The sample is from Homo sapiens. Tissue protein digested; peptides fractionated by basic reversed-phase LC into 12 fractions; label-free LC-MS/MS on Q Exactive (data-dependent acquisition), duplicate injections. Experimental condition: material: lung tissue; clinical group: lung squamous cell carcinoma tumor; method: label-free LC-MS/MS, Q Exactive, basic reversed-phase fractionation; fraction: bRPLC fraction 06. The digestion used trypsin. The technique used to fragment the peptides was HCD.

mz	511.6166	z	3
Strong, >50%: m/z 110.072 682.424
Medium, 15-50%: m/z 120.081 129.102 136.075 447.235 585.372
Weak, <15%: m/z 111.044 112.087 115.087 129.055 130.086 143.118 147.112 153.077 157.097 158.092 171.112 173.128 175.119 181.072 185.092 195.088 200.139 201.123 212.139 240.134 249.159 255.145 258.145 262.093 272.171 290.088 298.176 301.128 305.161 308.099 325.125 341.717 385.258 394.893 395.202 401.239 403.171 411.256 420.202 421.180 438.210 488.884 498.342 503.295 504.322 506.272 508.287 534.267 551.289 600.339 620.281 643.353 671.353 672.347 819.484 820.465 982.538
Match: [Carbamyl]-HGSIIYHPSILPR
Conf.: low
Runners-up: [Carbamyl]-HGSIIYHPSLLPR, low
Identified fragments (first sequence): 175.119 y1+ +R, 272.171 y2+ +P, 385.258 y3+ +L, 498.342 y4+ +I, 585.372 y5+ +S, 682.424 y6+ +P, 341.717 y6++, 819.484 y7+ +H, 982.538 y8+ +Y, 181.072 b1+ +[Carbamyl]-H, 325.125 b3+ +GS, 438.210 b4+ +I, 551.289 b5+ +I, 158.092 y1-NH3+, 255.145 y2-NH3+, 401.239 y7-H2O++, 420.202 b4-H2O+, 153.077 a1+, 157.097 int(PS-CO), 173.128 int(SI-CO), 185.092 int(PS), 201.123 int(SI), 240.134 int(GSI-H2O), 258.145 int(GSI), 298.176 int(PSI), 301.128 int(YH), 110.072 Imm-H, 112.087 Imm-R-NH3, 136.075 Imm-Y